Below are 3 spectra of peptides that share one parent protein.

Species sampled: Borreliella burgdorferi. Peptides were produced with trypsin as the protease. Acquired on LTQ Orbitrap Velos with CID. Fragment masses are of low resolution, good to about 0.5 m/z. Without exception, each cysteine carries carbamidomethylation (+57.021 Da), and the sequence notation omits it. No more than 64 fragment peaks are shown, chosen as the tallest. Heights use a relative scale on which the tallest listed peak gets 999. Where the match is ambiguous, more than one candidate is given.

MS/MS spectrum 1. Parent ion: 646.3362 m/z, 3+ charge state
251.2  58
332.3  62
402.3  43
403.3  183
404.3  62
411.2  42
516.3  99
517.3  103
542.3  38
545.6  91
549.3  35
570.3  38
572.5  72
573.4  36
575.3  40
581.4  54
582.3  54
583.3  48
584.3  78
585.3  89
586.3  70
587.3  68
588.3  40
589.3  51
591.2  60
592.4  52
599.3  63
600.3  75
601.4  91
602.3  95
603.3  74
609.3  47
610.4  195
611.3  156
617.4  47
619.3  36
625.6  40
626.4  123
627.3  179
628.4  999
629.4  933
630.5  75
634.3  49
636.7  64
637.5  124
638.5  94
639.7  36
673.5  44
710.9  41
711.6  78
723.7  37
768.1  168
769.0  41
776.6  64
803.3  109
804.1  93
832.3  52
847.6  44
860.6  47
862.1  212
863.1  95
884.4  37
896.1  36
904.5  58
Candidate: TICIGQAASMGAFLLAGGAK [very strong, 99%]
Fragment assignments:
332.3 y(4)+
403.3 y(5)+
404.3 y(5)+ isotope
516.3 y(6)+
517.3 b(10)++ or a(5)+
545.6 b(11)++
673.5 b(6)+
768.1 b(15)++
776.6 y(8)+
803.3 b(16)++
847.6 y(9)+
862.1 y(18)++
884.4 b(9)-H2O+
904.5 y(10)+

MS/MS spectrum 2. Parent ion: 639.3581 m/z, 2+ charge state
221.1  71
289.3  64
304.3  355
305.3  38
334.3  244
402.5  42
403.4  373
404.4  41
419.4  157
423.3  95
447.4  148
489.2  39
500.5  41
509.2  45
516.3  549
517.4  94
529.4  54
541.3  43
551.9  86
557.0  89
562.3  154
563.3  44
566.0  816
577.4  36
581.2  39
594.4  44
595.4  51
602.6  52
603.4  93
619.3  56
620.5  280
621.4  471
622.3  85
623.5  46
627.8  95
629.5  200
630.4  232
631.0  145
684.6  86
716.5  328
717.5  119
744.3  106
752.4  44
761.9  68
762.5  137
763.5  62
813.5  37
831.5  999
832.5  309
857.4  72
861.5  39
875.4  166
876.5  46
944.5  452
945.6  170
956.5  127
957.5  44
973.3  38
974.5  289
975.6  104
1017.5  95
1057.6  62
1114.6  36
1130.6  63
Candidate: YGLIDSILVRE [very strong, 99%]
Fragment assignments:
221.1 b(2)+
304.3 y(2)+
334.3 b(3)+
403.4 y(3)+
404.4 y(3)+ isotope
419.4 a(4)+
447.4 b(4)+
516.3 y(4)+
517.4 y(4)+ isotope
529.4 y(9)++
562.3 b(5)+
563.3 b(5)+ isotope
566.0 b(10)++
629.5 y(5)+
630.4 prec-H2O++
716.5 y(6)+
717.5 y(6)+ isotope
762.5 b(7)+
763.5 b(7)+ isotope
813.5 y(7)-H2O+
831.5 y(7)+
832.5 y(7)+ isotope
875.4 b(8)+
876.5 b(8)+ isotope
944.5 y(8)+
945.6 y(8)+ isotope
956.5 b(9)-H2O+
957.5 b(9)-H2O+ isotope
974.5 b(9)+
975.6 b(9)+ isotope
1057.6 y(9)+
1114.6 y(10)+

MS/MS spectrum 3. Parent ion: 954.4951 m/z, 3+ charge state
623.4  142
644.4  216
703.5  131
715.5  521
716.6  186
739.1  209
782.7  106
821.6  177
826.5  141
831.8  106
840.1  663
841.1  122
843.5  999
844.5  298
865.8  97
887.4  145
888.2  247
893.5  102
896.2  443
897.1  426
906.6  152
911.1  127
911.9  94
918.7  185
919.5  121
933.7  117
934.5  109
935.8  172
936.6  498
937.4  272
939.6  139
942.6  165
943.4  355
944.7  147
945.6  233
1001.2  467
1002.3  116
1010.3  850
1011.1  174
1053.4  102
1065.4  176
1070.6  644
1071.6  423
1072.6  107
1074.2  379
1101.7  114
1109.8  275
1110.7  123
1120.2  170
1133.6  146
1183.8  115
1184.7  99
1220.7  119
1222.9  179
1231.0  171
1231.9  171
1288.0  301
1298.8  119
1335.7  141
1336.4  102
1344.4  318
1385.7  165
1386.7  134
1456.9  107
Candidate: IMIHQPWGGISGQASDINIQANEILR [very strong, 99%]
Fragment assignments:
623.4 b(5)+
644.4 y(5)+
715.5 y(6)+
716.6 y(6)+ isotope
739.1 b(14)++
782.7 b(15)++
821.6 y(15)++
840.1 b(16)++
843.5 y(7)+
844.5 y(7)+ isotope
896.2 b(17)++
906.6 b(7)+
939.6 y(8)-NH3+
945.6 b(8)-H2O+
1001.2 b(19)-H2O++
1010.3 b(19)++
1070.6 y(9)+
1074.2 b(20)++
1109.8 b(21)++
1120.2 y(21)++
1133.6 b(10)+
1183.8 y(10)+
1184.7 y(10)+ isotope
1220.7 b(11)+
1231.0 b(23)++
1288.0 b(24)++
1298.8 y(11)+
1344.4 b(25)++
1385.7 y(12)+
1386.7 y(12)+ isotope
1456.9 y(13)+

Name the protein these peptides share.
ATP-dependent Clp protease proteolytic subunit 1 (clpP1, O51556).

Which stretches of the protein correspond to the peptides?
TICIGQAASMGAFLLAGGAK (91-110), IMIHQPWGGISGQASDINIQANEILR (121-146), YGLIDSILVRE (184-194).

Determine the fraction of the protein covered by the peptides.
57 of 194 residues covered (29%).